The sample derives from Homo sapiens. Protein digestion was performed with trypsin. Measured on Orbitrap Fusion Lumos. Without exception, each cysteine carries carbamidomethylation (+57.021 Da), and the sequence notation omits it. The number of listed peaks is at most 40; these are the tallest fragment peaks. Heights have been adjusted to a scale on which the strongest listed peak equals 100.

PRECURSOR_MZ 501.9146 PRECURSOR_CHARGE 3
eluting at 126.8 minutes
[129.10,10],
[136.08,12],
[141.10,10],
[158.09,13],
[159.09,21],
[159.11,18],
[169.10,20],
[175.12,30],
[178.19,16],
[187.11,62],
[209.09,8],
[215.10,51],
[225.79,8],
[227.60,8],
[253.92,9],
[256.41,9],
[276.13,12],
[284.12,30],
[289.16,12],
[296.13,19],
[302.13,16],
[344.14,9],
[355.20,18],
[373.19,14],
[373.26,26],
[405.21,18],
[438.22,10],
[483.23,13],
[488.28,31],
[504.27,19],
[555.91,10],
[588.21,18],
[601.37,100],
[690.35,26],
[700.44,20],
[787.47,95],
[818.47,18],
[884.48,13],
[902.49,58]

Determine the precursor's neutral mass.
Taking the proton mass 1.00728 off the m/z and then multiplying by 3 gives 1502.722 Da.

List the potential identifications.
DVEDEILWVTER - 99%

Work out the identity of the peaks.
158.09 (y1-NH3), 159.09 (Imm-W), 175.12 (y1), 187.11 (a2), 215.10 (b2), 344.14 (b3), 405.21 (y3), 504.27 (y4), 588.21 (b5), 690.35 (y5)